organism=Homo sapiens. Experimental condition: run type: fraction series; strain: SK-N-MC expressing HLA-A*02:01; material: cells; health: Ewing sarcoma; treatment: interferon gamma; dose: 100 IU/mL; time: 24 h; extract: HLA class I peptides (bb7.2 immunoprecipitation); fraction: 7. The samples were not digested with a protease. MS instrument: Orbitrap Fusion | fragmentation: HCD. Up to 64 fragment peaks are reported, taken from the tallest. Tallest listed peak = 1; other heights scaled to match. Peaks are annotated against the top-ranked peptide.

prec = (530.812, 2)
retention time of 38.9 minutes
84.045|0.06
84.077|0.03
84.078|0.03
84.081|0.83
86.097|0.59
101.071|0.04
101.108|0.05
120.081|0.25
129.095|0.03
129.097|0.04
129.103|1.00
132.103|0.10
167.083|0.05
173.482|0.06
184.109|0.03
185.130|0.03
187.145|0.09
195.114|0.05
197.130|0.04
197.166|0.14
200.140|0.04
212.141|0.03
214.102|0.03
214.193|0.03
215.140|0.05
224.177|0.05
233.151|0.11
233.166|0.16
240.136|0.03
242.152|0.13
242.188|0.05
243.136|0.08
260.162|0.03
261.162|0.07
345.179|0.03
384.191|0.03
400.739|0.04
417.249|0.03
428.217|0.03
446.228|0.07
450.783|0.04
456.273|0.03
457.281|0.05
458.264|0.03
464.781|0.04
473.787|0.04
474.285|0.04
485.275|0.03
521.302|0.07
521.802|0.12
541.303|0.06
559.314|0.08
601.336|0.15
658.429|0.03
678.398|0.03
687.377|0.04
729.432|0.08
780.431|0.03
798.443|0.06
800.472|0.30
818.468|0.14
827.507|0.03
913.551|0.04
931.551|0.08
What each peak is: 132.103 -> y1 +L | 601.336 -> y5 | 729.432 -> y6 +K | 913.551 -> y8 +LA | 457.281 -> y8++ | 261.162 -> b2 +FL | 800.472 -> b7 | 400.739 -> b7++ | 243.136 -> y2-H2O | 233.166 -> a2 | 521.802 -> p-H2O++ | 84.045 -> immonium E-H2O | 84.081 -> immonium K-NH3 | 86.097 -> immonium L/I | 101.108 -> immonium K | 120.081 -> immonium F
First choice: FLAKSRPEL (prob. 0.99)
Molecular formula: C49H81N13O13 | Bonds covered: 6 of 8 | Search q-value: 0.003